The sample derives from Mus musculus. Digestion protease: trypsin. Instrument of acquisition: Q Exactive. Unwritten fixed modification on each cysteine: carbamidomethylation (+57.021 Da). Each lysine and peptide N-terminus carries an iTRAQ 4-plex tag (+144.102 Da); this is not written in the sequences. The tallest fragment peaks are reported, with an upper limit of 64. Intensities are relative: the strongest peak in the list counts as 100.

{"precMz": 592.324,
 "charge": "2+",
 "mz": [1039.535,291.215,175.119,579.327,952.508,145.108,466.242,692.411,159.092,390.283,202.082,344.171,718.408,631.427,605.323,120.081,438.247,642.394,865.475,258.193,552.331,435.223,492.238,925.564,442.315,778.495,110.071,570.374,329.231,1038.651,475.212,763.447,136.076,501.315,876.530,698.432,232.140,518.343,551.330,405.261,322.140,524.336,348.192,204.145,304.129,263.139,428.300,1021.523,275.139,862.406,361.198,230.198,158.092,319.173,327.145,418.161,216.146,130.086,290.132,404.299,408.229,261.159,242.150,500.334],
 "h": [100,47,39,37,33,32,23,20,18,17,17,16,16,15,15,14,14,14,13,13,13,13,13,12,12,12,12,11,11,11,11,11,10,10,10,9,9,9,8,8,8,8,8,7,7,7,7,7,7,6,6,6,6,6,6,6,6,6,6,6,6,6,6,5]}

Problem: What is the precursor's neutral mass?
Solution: The m/z less the proton mass (1.00728), all multiplied by 2, is 1182.633 Da.

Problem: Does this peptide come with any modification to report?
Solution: No, none.

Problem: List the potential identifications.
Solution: SSFLIMWR
Assignment confidence: confident, 99%

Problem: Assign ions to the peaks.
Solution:
| m/z | ion |
|---|---|
| 175.119 | y1 |
| 579.327 | b4 |
| 952.508 | y7 |
| 145.108 | tag ion |
| 466.242 | b3 |
| 692.411 | b5 |
| 159.092 | W immonium |
| 344.171 | y2-NH3 |
| 718.408 | y5 |
| 605.323 | y4 |
| 120.081 | F immonium |
| 438.247 | a3 |
| 865.475 | y6 |
| 492.238 | y3 |
| 475.212 | y3-NH3 |
| 232.140 | b1 |
| 551.330 | a4 |
| 348.192 | SFL internal |
| 204.145 | a1 |
| 361.198 | y2 |
| 158.092 | y1-NH3 |
| 319.173 | b2 |

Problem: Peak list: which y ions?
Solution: y1, y2, y3, y4, y5, y6 and y7.